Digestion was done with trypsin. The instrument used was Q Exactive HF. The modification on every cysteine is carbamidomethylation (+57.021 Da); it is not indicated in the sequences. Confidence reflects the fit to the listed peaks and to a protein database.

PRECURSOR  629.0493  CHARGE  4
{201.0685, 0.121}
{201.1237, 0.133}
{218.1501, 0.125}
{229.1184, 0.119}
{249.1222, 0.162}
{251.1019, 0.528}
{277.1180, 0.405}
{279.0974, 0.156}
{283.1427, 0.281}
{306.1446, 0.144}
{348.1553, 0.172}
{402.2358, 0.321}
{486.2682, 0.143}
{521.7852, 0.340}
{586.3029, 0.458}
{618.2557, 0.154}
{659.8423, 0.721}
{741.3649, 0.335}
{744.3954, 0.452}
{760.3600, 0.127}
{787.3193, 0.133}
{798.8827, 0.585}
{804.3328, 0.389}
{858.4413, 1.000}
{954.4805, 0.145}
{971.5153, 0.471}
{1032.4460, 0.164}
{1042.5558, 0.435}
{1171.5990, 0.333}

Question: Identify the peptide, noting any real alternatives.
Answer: MNKEDWLDYFEAINGREPSAK
Certainty: 99%
Not ruled out: none

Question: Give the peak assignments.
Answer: 201.1237 = y_2-NH3, 218.1501 = y_2, 229.1184 = LD internal, 249.1222 = FE-CO internal, 251.1019 = DY-CO internal, 277.1180 = FE internal, 279.0974 = DY internal, 348.1553 = FEA internal, 402.2358 = y_4, 486.2682 = y_9²⁺, 521.7852 = y_10²⁺, 586.3029 = y_11²⁺, 618.2557 = b_5, 659.8423 = y_12²⁺, 741.3649 = y_13²⁺, 744.3954 = y_7, 787.3193 = b_6-NH3, 798.8827 = y_14²⁺, 804.3328 = b_6, 858.4413 = y_8, 971.5153 = y_9, 1032.4460 = b_8, 1042.5558 = y_10, 1171.5990 = y_11

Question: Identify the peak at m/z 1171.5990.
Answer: mz=1171.5990; ion=y_11; description=the last 11 residues (EAINGREPSAK), charge 1+

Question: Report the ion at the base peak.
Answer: You are looking at y_8 at m/z 858.4413, which corresponds to the last 8 residues (NGREPSAK), charge 1+.

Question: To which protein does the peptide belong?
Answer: Beta-carotene 15,15'-monooxygenase (IGS65_005420, A0AAX1K0W6), residues 1 to 21.

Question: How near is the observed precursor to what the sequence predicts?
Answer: Error in ppm: -0.5 (calculated m/z 629.0496).